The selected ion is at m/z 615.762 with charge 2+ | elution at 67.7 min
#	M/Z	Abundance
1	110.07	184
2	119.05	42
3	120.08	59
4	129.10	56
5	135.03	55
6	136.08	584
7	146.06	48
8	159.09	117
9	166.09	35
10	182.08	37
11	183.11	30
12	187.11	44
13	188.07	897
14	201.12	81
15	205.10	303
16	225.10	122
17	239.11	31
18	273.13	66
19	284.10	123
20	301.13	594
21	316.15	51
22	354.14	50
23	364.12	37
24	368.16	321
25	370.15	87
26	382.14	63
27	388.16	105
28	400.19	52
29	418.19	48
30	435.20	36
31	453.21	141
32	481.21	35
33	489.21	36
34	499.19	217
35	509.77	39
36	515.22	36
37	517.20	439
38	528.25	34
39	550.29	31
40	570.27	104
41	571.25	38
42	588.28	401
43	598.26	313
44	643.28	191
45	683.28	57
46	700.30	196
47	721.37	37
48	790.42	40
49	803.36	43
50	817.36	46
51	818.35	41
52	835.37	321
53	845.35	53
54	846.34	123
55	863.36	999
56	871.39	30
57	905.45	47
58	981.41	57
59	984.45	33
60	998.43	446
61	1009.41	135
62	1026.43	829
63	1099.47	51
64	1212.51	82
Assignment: QRDQDGYYW
ID confidence: 0.99
Lower-ranked matches: nothing close
Backbone bonds with an ion: 6 of 8
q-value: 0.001
Protein match: Acetyl-coenzyme A synthetase, cytoplasmic (ACSS2, Q9NR19)
Taxon: Homo sapiens
Assigned peaks: b7 (863.36); b8 (1026.43); Imm-Y (136.08); a8 (998.43); a7 (835.37); y2 (368.16); y1 (205.10); b6 (700.30); b5 (643.28); b8-17 (1009.41); b7-17 (846.34); Imm-W (159.09); b6-17 (683.28); b7-18 (845.35); b3 (400.19); internal RDQD (515.22); b4 (528.25)

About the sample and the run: Sampled organism(s): Homo sapiens. Experimental condition: material: primary tumor tissue (colon); clinical group: colorectal adenocarcinoma; extract: HLA class I peptides (W6/32 immunoprecipitation). No enzymatic digestion preceded the measurement of these peptides. Source instrument: Orbitrap Ascend.